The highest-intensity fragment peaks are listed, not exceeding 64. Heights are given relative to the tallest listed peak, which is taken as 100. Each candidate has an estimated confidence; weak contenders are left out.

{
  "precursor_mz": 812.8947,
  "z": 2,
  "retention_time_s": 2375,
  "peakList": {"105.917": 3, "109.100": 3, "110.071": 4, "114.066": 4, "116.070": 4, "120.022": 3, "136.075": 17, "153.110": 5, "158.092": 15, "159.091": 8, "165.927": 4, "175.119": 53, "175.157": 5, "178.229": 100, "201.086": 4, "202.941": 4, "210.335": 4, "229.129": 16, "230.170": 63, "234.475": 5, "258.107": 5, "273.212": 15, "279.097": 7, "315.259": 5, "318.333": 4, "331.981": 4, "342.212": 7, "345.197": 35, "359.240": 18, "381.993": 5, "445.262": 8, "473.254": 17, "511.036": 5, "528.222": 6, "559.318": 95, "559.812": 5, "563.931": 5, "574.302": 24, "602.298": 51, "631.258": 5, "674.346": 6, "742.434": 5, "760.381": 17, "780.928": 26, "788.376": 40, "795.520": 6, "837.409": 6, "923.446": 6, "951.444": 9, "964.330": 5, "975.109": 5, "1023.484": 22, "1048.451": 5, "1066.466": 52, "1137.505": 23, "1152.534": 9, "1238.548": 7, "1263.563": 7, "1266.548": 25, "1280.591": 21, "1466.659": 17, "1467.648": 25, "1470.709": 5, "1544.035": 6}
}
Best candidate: [+229.1629]-DQEWYDAEIAR (0.99)
PTMs: a TMT 6/10/11-plex tag on the N-terminus; Monoisotopic mass: 1623.7732 Da; Precursor mass error: +1.0 ppm; Matched intensity: 69%; Bond coverage: 9 of 10
Interpreted peaks: 559.318 -> y5, 230.170 -> tag ion, 175.119 -> y1, 1066.466 -> b6, 602.298 -> b3, 788.376 -> b4, 345.197 -> b1, 1266.548 -> b8, 574.302 -> a3, 1137.505 -> b7, 1023.484 -> y8, 1280.591 -> y10, 359.240 -> y3, 136.075 -> immonium Y, 760.381 -> a4, 473.254 -> b2, 229.129 -> y2-NH3, 158.092 -> y1-NH3, 1152.534 -> y9, 951.444 -> b5, 159.091 -> immonium W, 445.262 -> a2, 279.097 -> int. YD, 1238.548 -> a8, 1263.563 -> y10-NH3, 342.212 -> y3-NH3, 674.346 -> y6, 923.446 -> a5, 837.409 -> y7, 258.107 -> int. QE, 1048.451 -> b6-H2O, 201.086 -> int. AE

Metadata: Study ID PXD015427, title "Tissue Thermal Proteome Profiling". This one is from Rattus norvegicus. Digestion was done with trypsin. Instrument: Q Exactive, HCD.